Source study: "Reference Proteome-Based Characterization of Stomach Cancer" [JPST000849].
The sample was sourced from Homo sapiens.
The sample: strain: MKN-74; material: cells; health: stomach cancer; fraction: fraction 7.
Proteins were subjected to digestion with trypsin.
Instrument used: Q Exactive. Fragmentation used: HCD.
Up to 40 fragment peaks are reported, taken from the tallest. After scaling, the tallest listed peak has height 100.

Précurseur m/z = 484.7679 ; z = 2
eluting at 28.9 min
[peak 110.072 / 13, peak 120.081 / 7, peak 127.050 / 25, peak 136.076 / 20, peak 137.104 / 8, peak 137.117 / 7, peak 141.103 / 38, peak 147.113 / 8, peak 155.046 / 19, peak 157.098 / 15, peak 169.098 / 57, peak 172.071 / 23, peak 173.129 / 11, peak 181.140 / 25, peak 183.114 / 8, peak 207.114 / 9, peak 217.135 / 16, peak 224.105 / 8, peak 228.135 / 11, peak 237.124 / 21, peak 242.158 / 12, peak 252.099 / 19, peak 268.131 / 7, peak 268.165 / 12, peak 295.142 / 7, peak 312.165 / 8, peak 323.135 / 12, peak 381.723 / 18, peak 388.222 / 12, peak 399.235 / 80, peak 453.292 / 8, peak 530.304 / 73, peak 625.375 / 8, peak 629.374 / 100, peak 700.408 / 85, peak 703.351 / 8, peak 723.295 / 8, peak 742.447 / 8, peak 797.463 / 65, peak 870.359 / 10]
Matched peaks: y1 +R(+6.02) = 181.140, y4 +SYV = 530.304, y5 +V = 629.374, y6 +A = 700.408, y7 +P = 797.463, y7(2+) = 399.235, b2 +GN = 172.071, b2-NH3 = 155.046, b3-NH3 = 252.099, b4-NH3 = 323.135, internal PA-CO = 141.103, internal PA = 169.098, internal PAV = 268.165, immonium Y = 136.076
Likeliest peptide: GNPAVSYVR(+6.02)
Estimated confidence: very high
Chemical formula: C36[13C]6H67N13O13 | Calculated monoisotopic mass: 967.5183 Da | Precursor error: +3.1 ppm | Bonds covered: 5 of 8 | From protein: IgGFc-binding protein (FCGBP, Q9Y6R7) | Residues the ladder does not order: G1-N2, S6-V8